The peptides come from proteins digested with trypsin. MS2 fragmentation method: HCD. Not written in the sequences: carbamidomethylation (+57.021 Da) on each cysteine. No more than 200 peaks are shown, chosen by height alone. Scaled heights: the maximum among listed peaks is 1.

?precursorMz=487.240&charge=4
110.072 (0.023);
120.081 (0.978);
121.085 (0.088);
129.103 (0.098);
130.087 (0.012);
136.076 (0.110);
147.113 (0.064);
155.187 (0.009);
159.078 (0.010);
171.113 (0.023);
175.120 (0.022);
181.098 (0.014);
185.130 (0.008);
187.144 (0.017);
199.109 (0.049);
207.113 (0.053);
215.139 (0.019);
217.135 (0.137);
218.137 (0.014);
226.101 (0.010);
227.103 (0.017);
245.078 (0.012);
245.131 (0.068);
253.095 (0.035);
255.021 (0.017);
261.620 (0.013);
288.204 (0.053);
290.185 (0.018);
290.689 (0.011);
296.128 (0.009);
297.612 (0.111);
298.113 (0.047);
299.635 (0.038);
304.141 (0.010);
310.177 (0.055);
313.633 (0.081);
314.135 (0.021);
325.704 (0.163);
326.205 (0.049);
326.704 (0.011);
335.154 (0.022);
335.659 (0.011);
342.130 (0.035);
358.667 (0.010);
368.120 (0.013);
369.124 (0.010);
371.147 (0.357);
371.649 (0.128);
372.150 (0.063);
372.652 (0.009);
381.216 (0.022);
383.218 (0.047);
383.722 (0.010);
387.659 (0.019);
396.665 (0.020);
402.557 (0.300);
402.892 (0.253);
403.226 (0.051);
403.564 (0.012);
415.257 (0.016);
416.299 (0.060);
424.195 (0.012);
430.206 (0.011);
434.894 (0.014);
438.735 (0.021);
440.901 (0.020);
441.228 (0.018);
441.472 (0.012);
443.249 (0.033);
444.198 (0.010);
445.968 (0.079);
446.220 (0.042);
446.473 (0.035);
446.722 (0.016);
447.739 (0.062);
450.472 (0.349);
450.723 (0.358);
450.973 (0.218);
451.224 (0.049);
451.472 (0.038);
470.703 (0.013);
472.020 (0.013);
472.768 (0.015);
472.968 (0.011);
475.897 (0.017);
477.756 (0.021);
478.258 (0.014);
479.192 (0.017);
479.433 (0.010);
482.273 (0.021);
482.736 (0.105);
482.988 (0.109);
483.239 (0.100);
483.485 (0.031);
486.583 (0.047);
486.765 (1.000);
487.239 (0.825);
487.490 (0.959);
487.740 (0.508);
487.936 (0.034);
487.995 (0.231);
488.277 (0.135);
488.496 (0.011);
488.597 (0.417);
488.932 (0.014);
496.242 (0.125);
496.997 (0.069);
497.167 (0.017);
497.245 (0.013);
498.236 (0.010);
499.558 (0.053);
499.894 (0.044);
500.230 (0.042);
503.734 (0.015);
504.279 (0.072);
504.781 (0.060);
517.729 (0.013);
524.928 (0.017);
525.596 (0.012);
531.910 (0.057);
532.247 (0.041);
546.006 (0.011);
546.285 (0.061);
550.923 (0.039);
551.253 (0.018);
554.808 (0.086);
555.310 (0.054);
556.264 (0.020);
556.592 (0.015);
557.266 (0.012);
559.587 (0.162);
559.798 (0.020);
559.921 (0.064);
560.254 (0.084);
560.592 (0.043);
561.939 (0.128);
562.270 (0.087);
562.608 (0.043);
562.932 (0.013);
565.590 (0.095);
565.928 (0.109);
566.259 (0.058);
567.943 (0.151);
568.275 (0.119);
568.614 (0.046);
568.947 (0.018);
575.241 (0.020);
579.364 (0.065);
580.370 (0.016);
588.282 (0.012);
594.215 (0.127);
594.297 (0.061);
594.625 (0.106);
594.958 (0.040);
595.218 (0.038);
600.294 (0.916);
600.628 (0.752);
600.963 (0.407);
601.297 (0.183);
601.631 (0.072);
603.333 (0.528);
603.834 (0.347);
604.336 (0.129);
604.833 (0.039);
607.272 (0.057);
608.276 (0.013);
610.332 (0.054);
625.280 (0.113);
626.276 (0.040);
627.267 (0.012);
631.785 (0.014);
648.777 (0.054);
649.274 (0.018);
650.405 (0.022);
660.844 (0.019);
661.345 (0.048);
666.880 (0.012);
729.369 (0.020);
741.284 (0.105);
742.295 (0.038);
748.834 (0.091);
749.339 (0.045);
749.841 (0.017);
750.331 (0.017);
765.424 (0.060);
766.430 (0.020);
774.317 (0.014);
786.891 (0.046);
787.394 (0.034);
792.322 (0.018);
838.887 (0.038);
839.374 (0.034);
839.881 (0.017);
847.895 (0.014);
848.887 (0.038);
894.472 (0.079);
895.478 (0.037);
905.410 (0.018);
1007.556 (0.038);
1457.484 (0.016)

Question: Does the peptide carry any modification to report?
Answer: None to report.

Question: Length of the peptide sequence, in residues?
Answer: 16 residues long.

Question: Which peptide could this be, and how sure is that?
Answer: FPEDHDPTIEDAYKIR, secure

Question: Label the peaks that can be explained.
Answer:
y1: 175.120
y2: 288.204
y3: 416.299
y4: 579.364
y4++: 290.185
y5: 650.405
y5++: 325.704
y6: 765.424
y6++: 383.218
y7: 894.472
y7++: 447.739
y8: 1007.556
y8++: 504.279
y9++: 554.808
y10++: 603.333
y10+++: 402.557
y11++: 660.844
y11+++: 440.901
y12++: 729.369
y13++: 786.891
y13+++: 524.928
y14+++: 567.943
y15+++: 600.294
y15++++: 450.472
b2: 245.131
b5++: 313.633
b6: 741.284
b6++: 371.147
b11++: 648.777
y7-H2O++: 438.735
a2: 217.135
prec-H2O++++: 482.736
prec-NH3++++: 482.988
prec++++: 487.239
PT-CO internal: 171.113
PT-H2O internal: 181.098
TI-CO internal: 187.144
PT internal: 199.109
TI internal: 215.139
PE internal: 227.103
ED internal: 245.078
DH internal: 253.095
DPT-H2O internal: 296.128
DPT internal: 314.135
PED internal: 342.130
DHD internal: 368.120
PEDH internal: 479.192
EDHD internal: 497.167
PTIED internal: 556.264
PEDHD internal: 594.215
immonium H: 110.072
immonium F: 120.081
immonium Y: 136.076
immonium F isotope: 121.085
a2 isotope: 218.137
y4++ isotope: 290.689
y5++ isotope: 326.205
y5++ 2nd isotope: 326.704
b6++ isotope: 371.649
b6++ 2nd isotope: 372.150
b6++ 3rd isotope: 372.652
y6++ isotope: 383.722
y10+++ isotope: 402.892
y10+++ 2nd isotope: 403.226
y10+++ 3rd isotope: 403.564
y15++++ isotope: 450.723
y15++++ 2nd isotope: 450.973
y15++++ 3rd isotope: 451.224
prec-NH3++++ isotope: 483.239
prec-NH3++++ 2nd isotope: 483.485
prec++++ isotope: 487.490
prec++++ 2nd isotope: 487.740
y8++ isotope: 504.781
y9++ isotope: 555.310
PTIED internal isotope: 557.266
y14+++ isotope: 568.275
y14+++ 2nd isotope: 568.614
y14+++ 3rd isotope: 568.947
y4 isotope: 580.370
y15+++ isotope: 600.628
y15+++ 2nd isotope: 600.963
y15+++ 3rd isotope: 601.297
y10++ isotope: 603.834
y10++ 2nd isotope: 604.336
y10++ 3rd isotope: 604.833
b11++ isotope: 649.274
y6 isotope: 766.430
y13++ isotope: 787.394
y7 isotope: 895.478